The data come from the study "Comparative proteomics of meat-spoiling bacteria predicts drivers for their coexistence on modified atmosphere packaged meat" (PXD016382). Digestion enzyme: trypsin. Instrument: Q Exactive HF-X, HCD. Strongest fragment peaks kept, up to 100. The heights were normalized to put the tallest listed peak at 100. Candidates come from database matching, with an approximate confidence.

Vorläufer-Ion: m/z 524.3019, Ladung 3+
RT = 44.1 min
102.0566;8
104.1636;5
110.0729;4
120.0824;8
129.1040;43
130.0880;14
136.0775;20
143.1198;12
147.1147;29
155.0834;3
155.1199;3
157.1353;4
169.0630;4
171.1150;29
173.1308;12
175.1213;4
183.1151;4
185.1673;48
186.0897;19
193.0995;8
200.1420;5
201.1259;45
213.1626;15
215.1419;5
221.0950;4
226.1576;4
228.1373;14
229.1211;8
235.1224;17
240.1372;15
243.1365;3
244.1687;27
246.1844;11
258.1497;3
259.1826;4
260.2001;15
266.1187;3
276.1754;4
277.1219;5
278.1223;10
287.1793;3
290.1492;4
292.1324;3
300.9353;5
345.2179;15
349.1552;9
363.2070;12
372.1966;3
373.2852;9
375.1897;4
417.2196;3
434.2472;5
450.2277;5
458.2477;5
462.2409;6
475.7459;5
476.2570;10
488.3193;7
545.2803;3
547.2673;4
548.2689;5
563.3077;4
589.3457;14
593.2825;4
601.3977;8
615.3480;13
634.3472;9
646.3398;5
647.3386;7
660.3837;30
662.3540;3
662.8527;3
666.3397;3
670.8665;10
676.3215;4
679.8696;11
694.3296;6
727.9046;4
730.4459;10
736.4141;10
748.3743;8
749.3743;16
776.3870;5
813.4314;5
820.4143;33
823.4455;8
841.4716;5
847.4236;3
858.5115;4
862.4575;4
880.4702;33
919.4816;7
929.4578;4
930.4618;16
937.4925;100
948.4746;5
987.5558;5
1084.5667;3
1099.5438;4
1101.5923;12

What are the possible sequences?
VLEKNEQELDILK (very high)

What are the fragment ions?
185.1673 (a2), 129.1040 (y1-H2O), 147.1147 (y1), 213.1626 (b2), 260.2001 (y2), 130.0880 (y1-NH3), 615.3480 (y10^2), 1101.5923 (y9), 679.8696 (y11^2), 736.4141 (y12^2), 730.4459 (y6), 670.8665 (y11-H2O^2), 373.2852 (y3), 102.0566 (imm. E), 823.4455 (b7-H2O), 601.3977 (y5), 488.3193 (y4), 841.4716 (y7-NH3), 987.5558 (y8), 858.5115 (y7), 727.9046 (y12-NH3^2), 1084.5667 (y9-NH3)